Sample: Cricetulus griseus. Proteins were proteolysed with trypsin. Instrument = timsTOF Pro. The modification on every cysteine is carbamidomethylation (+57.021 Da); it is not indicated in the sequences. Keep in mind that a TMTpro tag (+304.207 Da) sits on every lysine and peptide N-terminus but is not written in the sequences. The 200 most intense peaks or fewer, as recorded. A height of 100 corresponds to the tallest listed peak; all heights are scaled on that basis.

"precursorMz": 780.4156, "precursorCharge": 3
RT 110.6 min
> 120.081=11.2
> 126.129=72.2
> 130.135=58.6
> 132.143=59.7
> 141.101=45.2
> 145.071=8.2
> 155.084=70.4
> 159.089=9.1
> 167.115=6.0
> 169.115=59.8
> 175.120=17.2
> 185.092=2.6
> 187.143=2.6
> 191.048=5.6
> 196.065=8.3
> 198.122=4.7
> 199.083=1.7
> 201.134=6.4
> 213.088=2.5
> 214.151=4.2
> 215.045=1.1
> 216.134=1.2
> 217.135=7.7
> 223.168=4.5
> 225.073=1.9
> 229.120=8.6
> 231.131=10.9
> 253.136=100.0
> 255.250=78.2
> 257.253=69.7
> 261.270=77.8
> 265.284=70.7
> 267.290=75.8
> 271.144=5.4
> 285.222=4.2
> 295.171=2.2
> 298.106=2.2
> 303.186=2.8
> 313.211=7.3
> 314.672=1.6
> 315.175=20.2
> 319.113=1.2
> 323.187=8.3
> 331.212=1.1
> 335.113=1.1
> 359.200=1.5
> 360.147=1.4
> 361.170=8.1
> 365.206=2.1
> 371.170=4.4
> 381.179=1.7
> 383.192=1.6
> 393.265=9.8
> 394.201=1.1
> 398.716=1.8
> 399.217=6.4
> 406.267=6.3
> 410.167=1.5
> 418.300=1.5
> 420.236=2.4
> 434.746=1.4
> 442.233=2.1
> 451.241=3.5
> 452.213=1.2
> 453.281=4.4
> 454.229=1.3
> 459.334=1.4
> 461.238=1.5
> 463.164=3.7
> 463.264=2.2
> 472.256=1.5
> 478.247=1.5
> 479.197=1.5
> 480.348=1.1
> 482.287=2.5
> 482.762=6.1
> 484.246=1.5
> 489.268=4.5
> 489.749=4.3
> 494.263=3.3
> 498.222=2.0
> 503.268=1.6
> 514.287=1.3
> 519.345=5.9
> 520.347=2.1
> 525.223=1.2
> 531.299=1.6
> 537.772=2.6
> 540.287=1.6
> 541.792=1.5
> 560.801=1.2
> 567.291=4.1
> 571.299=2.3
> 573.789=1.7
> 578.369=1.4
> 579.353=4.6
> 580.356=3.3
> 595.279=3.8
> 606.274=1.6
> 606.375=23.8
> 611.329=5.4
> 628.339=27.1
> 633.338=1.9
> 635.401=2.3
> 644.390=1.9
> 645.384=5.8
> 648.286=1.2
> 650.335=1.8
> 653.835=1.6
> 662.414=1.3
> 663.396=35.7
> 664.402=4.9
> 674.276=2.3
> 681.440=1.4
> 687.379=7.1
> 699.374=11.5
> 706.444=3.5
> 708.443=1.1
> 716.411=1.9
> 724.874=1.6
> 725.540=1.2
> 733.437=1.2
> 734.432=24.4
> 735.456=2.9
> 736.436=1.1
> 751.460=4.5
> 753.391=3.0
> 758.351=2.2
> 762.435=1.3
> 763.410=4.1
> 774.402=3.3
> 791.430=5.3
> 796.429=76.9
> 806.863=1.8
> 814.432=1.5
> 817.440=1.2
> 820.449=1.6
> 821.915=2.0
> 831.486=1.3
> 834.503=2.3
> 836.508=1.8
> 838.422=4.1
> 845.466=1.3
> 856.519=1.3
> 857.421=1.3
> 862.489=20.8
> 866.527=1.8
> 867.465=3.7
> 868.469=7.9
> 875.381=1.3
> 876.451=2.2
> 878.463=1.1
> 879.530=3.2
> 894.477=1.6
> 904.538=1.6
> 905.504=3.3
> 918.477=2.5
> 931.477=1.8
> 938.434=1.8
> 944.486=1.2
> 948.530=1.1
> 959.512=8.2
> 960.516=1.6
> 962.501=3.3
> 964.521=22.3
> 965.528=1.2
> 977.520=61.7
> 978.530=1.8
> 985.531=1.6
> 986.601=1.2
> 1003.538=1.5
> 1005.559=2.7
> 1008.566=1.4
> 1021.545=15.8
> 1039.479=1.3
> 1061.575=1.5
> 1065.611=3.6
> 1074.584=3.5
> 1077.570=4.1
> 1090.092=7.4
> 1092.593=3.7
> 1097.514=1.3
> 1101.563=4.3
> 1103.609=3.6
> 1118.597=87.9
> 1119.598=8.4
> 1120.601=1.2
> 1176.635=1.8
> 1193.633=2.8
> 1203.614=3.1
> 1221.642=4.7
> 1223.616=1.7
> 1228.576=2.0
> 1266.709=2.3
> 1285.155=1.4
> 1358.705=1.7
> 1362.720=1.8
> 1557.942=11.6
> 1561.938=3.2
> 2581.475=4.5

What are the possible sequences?
* TLSGAQDPFPGPAPAPVEGAR	near certain, 99%

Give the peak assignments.
imm. F = 120.081 | reporter = 126.129 | reporter = 130.135 | reporter = 132.143 | y1 = 175.120 | y6^2 = 314.672 | PVEG internal = 383.192 | y8^2 = 398.716 | b1 = 406.267 | PVEGA internal = 454.229 | y10^2 = 482.762 | PAPVE internal = 494.263 | b2 = 519.345 | b2+i = 520.347 | PFPGPA internal = 567.291 | b3 = 606.375 | y6 = 628.339 | y13^2 = 633.338 | a4 = 635.401 | b4-H2O = 645.384 | b4 = 663.396 | b4+i = 664.402 | y7 = 699.374 | a5 = 706.444 | b5-H2O = 716.411 | b5 = 734.432 | prec-H2O^3 = 774.402 | y8 = 796.429 | a6 = 834.503 | b6-NH3 = 845.466 | b6 = 862.489 | y9 = 867.465 | b7-H2O = 959.512 | b7-H2O+i = 960.516 | y10 = 964.521 | y10+i = 965.528 | b7 = 977.520 | b7+i = 978.530 | y11-H2O = 1003.538 | y11 = 1021.545 | b8 = 1074.584 | y12-NH3 = 1101.563 | y12 = 1118.597 | y12+i = 1119.598 | y12+2i = 1120.601 | b9-H2O = 1203.614 | b9 = 1221.642 | b11-NH3 = 1358.705 | y14 = 1362.720

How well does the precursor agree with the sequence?
Taking 780.4153 as the calculated m/z, the error equals +0.3 ppm.

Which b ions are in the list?
b1, b2, b3, b4, b5, b6, b7, b8 and b9.

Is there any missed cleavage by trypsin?
The peptide contains none.